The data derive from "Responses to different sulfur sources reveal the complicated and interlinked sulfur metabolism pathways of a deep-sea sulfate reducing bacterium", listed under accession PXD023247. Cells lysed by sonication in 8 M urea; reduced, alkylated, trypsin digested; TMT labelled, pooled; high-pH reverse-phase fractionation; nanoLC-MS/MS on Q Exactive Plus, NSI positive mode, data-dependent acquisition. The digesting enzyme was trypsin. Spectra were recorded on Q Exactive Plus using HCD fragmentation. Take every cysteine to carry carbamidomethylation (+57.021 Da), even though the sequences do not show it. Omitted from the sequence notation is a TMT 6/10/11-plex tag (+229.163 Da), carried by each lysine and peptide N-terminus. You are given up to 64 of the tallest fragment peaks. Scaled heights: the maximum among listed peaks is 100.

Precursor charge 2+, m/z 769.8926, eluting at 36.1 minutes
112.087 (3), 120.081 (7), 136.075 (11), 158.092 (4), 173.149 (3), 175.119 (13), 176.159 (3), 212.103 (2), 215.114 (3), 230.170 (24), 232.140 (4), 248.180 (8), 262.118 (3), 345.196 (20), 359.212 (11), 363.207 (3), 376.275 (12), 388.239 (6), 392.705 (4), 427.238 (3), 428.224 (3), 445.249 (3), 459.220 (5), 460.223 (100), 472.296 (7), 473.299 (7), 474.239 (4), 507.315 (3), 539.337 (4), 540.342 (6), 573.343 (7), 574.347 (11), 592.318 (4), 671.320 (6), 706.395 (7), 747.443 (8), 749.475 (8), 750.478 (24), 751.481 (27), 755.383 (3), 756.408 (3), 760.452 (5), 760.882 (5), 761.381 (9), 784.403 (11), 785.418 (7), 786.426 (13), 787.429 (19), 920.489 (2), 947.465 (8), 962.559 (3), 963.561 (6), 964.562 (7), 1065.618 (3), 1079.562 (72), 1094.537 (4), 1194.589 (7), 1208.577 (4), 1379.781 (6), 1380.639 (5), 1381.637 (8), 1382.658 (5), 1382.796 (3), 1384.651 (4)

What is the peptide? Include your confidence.
DDPNLYFNVGR - 99%

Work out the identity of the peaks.
112.09 -> immonium R-NH3 | 120.08 -> immonium F | 136.08 -> immonium Y | 158.09 -> y1-NH3+ | 175.12 -> y1+ | 212.10 -> internal PN | 215.11 -> y2-NH3+ | 230.17 -> intact tag | 232.14 -> y2+ | 262.12 -> internal FN | 345.20 -> b1+ | 427.24 -> y4-H2O+ | 428.22 -> y4-NH3+ | 445.25 -> y4+ | 460.22 -> b2+ | 592.32 -> y5+ | 671.32 -> b4+ | 755.38 -> y6+ | 756.41 -> a5+ | 760.88 -> p-H2O++ | 761.38 -> p-NH3++ | 784.40 -> b5+ | 947.47 -> b6+ | 1079.56 -> y9+ | 1094.54 -> b7+ | 1194.59 -> y10+ | 1208.58 -> b8+

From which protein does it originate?
Tetratricopeptide repeat protein (E8L03_12935, A0ABX6NHP7), residues 216 to 226; the same sequence is also encoded elsewhere (other genes: 1).

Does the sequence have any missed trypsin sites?
No.

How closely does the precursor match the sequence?
Calc. m/z 769.8937, error -1.4 ppm.